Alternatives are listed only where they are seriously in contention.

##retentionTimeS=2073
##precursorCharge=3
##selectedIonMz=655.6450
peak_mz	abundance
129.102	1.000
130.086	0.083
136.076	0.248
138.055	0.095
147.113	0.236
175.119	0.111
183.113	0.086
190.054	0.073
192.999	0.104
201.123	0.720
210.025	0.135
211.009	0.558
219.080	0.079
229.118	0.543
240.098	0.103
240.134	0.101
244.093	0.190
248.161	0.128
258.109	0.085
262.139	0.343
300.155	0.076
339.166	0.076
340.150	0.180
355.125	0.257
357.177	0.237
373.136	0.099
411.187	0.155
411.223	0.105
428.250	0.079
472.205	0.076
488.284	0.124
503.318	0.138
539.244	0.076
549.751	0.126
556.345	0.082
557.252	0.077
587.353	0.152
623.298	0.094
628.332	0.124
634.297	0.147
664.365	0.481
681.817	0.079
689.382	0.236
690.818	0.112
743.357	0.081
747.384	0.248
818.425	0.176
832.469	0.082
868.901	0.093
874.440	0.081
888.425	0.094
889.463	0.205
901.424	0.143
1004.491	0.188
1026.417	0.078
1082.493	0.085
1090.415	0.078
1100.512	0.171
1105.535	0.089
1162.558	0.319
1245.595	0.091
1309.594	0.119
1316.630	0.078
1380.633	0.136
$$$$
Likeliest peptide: VEQDLAM[Oxidation]GTDAEGEKIKD
Confidence: very high, 99%
Precursor mass error: +4.4 ppm | Backbone bonds with an ion: 13 of 17 | From protein: Syntaxin-binding protein 1 (STXBP1, P61764) | Residues: 368-385 | Residues whose order the peaks leave open: V1-E2, G13-E14, K15-I16, K17-D18
Peak identities: 262.14 y2 +KD, 503.32 y4 +KI, 689.38 y6 +GE, 818.43 y7 +E, 889.46 y8 +A, 1004.49 y9 +D, 1105.54 y10 +T, 1162.56 y11 +G, 1309.59 y12 +M[Oxidation], 1380.63 y13 +A, 690.82 y13^2+, 868.90 y16^2+ +QDL, 229.12 b2 +VE, 357.18 b3 +Q, 472.21 b4 +D, 1245.60 y12-64, 1316.63 y13-64, 681.82 y13-18^2+, 339.17 b3-18, 340.15 b3-17, 201.12 a2, 240.10 AEG-18 internal, 258.11 AEG internal, 300.16 DLA internal, 355.13 EQD-18 internal, 373.14 EQD internal, 428.25 GEKI internal

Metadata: The sample analysed here came from Homo sapiens. The sample: clinical group: histologically normal; time: adult; material: frontal cortex; extract: basic reversed-phase peptide fractionation; method: basic reversed-phase fractionation, LTQ Orbitrap Elite; fraction: 05. Frag. method: HCD.